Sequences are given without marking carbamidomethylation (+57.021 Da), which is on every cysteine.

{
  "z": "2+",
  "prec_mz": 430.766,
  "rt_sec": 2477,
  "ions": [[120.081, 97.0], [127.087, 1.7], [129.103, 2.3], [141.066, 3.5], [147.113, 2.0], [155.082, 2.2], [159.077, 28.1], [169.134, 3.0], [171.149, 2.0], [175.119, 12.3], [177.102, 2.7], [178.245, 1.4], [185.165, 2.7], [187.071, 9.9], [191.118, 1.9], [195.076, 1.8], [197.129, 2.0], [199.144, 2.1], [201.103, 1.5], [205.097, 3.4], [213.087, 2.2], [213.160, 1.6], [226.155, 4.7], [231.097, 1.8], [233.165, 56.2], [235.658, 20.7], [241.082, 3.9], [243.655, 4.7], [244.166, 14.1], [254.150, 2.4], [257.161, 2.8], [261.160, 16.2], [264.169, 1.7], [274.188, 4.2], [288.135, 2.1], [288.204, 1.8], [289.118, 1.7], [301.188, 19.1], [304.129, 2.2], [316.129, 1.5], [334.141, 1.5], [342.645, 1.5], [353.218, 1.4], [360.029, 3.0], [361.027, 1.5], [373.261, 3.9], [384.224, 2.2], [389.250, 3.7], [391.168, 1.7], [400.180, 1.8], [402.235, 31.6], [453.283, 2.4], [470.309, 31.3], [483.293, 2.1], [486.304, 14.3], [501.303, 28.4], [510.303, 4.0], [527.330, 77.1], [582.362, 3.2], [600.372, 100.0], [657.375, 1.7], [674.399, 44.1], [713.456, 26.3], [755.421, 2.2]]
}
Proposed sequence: FLVVTGPK [confident, 99%]
Mods: none
Bond coverage: 7 of 7
Observed mass: 859.517 Da
Peptide ends: one end was not made by the enzyme
Peak identities:
| m/z | ion |
|---|---|
| 600.372 | y6 |
| 120.081 | imm. F |
| 233.165 | a2 |
| 402.235 | y4 |
| 501.303 | y5 |
| 159.077 | int(TG) |
| 713.456 | y7 |
| 301.188 | y3 |
| 261.160 | b2 |
| 244.166 | y2 |
| 226.155 | y2-18 |
| 141.066 | int(TG-18) |
| 582.362 | y6-18 |
| 185.165 | int(LV-28) |
| 129.103 | y1-18 |
| 384.224 | y4-18 |
| 155.082 | int(GP) |
| 483.293 | y5-18 |
| 199.144 | int(VV) |
| 171.149 | int(VV-28) |
| 147.113 | y1 |
| 127.087 | int(GP-28) |
| 213.160 | int(LV) |

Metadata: The origin of the sample is Moorella thermoacetica ATCC 39073. Sample conditions: strain: ATCC 39073. For digestion, trypsin was used. The peptide ions were fragmented by HCD; the mass spectrometer was Orbitrap Fusion Lumos.